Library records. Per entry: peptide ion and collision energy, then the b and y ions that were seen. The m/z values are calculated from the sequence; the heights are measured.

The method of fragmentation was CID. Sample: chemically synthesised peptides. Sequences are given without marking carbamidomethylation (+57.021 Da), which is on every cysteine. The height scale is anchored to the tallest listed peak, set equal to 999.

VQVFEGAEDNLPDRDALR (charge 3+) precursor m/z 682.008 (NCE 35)
228.134 110 b2
327.203 60 b3
421.728 10 y7(2+)
474.267 20 y4
535.291 20 y9(2+)
592.805 20 y10(2+)
603.314 40 b5
657.326 30 y11(2+)
692.844 20 y12(2+)
721.355 210 y13(2+)
785.878 140 y14(2+)
859.411 480 y15(2+)
860.415 160 b8
908.945 999 y16(2+)

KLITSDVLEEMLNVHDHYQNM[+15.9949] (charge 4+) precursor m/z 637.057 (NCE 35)
280.096 30 y2
355.270 40 b3
379.226 40 b7(2+)
435.768 110 b8(2+)
456.318 30 b4
473.204 10 y11(3+)
500.290 80 b9(2+)
516.219 40 y12(3+)
530.219 20 y8(2+)
543.350 20 b5
559.233 100 y13(3+)
564.811 150 b10(2+)
571.218 20 y4
587.241 120 y9(2+)
596.927 130 y14(3+)
613.317 10 b16(3+)
643.783 70 y10(2+)
658.377 150 b6
659.003 60 b17(3+)
668.293 10 y16(3+)
686.873 20 b12(2+)
709.303 340 y11(2+)
713.358 20 b18(3+)
730.986 20 y18(3+)
743.895 20 b13(2+)
756.044 370 b19(3+)
757.445 689 b7
768.681 10 y19(3+)
773.824 649 y12(2+)
793.429 20 b14(2+)
794.058 699 b20(3+)
806.375 40 y20(3+)
823.304 10 y6
838.346 999 y13(2+)
870.529 190 b8
894.888 280 y14(2+)
944.422 10 y15(2+)
999.572 40 b9
1001.935 10 y16(2+)
1128.615 30 b10

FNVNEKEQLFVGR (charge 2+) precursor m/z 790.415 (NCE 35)
232.140 80 y2
262.119 280 b2
331.209 180 y3
360.214 10 y6(2+)
361.187 50 b3
475.230 50 b4
478.277 490 y4
488.782 50 y8(2+)
551.780 10 b9(2+)
553.304 20 y9(2+)
591.361 290 y5
604.273 250 b5
610.325 380 y10(2+)
625.314 10 b10(2+)
659.859 759 y11(2+)
703.359 30 b12(2+)
716.881 300 y12(2+)
719.420 490 y6
732.367 80 b6
848.462 999 y7
861.410 250 b7
976.557 749 y8
989.469 100 b8
1102.553 190 b9
1105.600 310 y9
1219.643 500 y10
1249.621 140 b10
1318.711 70 y11
1348.690 190 b11
1405.711 30 b12

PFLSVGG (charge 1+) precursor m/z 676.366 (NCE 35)
232.129 17 y3
245.128 266 b2
319.161 33 y4
358.213 533 b3
432.245 150 y5
445.245 466 b4
544.313 999 b5
579.314 33 y6
601.334 233 b6

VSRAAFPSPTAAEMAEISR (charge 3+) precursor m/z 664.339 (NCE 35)
262.151 320 y2
316.679 30 b6(2+)
343.209 70 b3
353.681 40 y6(2+)
365.206 40 b7(2+)
375.235 250 y3
408.722 170 b8(2+)
414.246 10 b4
418.203 30 y7(2+)
453.721 40 y8(2+)
457.248 70 b9(2+)
485.283 150 b5
489.240 30 y9(2+)
504.278 599 y4
507.772 150 b10(2+)
539.763 20 y10(2+)
543.291 480 b11(2+)
575.315 649 y5
578.809 999 b12(2+)
588.290 729 y11(2+)
631.806 100 y12(2+)
632.352 450 b6
643.330 999 b13(2+)
680.332 140 y13(2+)
706.355 549 y6
708.851 330 b14(2+)
744.369 759 b15(2+)
753.867 60 y14(2+)
789.385 50 y15(2+)
808.891 500 b16(2+)
816.436 589 b8
824.904 220 y16(2+)
835.398 629 y7
865.433 729 b17(2+)
902.954 70 y17(2+)
906.435 410 y8
908.949 330 b18(2+)
913.489 60 b9
977.472 130 y9
1014.537 40 b10
1078.520 40 y10
1085.574 40 b11
1156.611 40 b12
1175.573 70 y11
1285.654 10 b13

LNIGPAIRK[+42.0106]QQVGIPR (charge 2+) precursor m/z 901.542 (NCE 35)
272.172 190 y2
341.218 20 b3
385.256 50 y3
398.240 50 b4
418.261 20 b8(2+)
442.277 350 y4
484.288 20 y8(2+)
495.293 40 b5
503.314 30 b9(2+)
541.346 230 y5
562.338 50 y9(2+)
566.330 90 b6
567.343 50 b10(2+)
618.880 80 y10(2+)
631.372 20 b11(2+)
654.399 60 y11(2+)
669.404 220 y6
679.414 90 b7
702.925 290 y12(2+)
709.417 100 b13(2+)
731.436 360 y13(2+)
765.959 60 b14(2+)
787.978 509 y14(2+)
797.463 270 y7
814.486 10 b15(2+)
835.515 240 b8
845.000 130 y15(2+)
967.568 659 y8
1005.620 140 b9
1123.669 50 y9
1133.679 220 b10
1236.754 70 y10
1261.738 210 b11
1360.806 200 b12
1404.843 20 y12
1417.827 210 b13
1461.865 30 y13
1530.911 999 b14
1627.964 100 b15

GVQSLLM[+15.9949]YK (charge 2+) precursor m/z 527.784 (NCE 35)
157.097 30 b2
285.156 120 b3
310.176 120 y2
372.188 50 b4
449.739 999 y7(2+)
457.212 320 y3
485.272 280 b5
570.296 819 y4
598.356 160 b6
683.380 110 y5
745.391 110 b7
770.412 440 y6
898.470 150 y7
908.455 70 b8